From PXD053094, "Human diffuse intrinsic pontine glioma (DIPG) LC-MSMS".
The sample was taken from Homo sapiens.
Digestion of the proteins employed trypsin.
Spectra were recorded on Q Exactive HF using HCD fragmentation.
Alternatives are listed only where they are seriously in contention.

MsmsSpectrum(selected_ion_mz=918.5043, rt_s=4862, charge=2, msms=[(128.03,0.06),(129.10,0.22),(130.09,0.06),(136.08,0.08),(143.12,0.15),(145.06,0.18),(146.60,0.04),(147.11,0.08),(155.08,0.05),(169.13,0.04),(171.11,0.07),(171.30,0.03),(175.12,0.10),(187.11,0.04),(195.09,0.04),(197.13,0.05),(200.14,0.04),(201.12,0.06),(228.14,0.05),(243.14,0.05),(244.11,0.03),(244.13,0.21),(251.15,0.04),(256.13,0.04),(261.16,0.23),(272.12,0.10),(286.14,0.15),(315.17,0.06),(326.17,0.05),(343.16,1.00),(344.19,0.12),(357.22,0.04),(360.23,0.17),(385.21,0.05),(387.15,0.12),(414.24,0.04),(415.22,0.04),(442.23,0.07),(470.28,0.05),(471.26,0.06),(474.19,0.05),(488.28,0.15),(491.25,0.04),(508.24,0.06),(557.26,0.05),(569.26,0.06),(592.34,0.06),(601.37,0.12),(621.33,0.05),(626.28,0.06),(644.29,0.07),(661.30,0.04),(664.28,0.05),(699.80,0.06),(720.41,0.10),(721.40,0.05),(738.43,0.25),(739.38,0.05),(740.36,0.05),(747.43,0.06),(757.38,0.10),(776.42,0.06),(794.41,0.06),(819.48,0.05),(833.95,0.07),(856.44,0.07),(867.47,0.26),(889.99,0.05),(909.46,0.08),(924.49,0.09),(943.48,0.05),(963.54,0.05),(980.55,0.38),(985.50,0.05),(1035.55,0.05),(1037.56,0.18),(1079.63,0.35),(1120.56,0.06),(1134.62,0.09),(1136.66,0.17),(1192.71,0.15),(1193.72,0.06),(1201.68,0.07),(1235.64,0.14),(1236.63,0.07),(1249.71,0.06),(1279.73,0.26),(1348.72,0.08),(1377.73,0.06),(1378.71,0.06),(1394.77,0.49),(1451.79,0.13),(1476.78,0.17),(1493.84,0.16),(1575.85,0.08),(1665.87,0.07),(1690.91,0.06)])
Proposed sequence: [+57.0215]-GLDVDSLVIEHIQVNK (possible, 50%); or GLD[+57.0215]VDSLVIEHIQVNK (possible, 40%)
From protein: Large ribosomal subunit protein uL22 (RPL17, P18621)
Neutral mass: 1834.994 Da
Fragment annotation, taking the likeliest candidate:
| m/z | ion |
|---|---|
| 129.10 | y1-H2O |
| 130.09 | y1-NH3 |
| 147.11 | y1 |
| 200.14 | a2 |
| 201.12 | int SL |
| 228.14 | b2 |
| 243.14 | int IE |
| 244.13 | y2-NH3 |
| 251.15 | int HI |
| 261.16 | y2 |
| 315.17 | a3 |
| 343.16 | b3 |
| 360.23 | y3 |
| 414.24 | a4 |
| 415.22 | int VDSL |
| 442.23 | b4 |
| 470.28 | y4-H2O |
| 471.26 | y4-NH3 |
| 488.28 | y4 |
| 557.26 | b5 |
| 601.37 | y5 |
| 626.28 | b6-H2O |
| 644.29 | b6 |
| 721.40 | y6-NH3 |
| 738.43 | y6 |
| 747.43 | y13^2 |
| 757.38 | b7 |
| 856.44 | b8 |
| 867.47 | y7 |
| 963.54 | y8-NH3 |
| 980.55 | y8 |
| 1079.63 | y9 |
| 1192.71 | y10 |
| 1235.64 | b11 |
| 1279.73 | y11 |
| 1348.72 | b12 |
| 1377.73 | y12-NH3 |
| 1394.77 | y12 |
| 1476.78 | b13 |
| 1493.84 | y13 |
| 1575.85 | b14 |